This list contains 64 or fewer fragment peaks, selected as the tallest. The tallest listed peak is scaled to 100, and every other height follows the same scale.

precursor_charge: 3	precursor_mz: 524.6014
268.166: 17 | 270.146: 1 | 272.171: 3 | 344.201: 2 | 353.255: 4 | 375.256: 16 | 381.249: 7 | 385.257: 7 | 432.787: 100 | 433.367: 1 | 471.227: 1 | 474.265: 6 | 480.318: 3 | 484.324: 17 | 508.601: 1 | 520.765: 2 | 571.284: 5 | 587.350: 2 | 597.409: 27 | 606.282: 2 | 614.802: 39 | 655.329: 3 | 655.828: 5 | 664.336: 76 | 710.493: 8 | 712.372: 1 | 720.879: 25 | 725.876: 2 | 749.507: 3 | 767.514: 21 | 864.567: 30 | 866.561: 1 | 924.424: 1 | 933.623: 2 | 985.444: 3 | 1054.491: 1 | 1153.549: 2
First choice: unknown
Measured neutral mass: 1570.782 Da

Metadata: Species sampled: Myxococcus xanthus DK 1622. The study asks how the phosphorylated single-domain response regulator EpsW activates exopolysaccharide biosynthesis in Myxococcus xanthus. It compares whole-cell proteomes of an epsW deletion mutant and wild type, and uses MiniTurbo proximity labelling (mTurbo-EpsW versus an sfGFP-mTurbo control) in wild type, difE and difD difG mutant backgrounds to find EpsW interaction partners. Experimental condition: strain: DK1622 background; material: cells. Proteolysis: trypsin. Instrument: Orbitrap Exploris 480, HCD.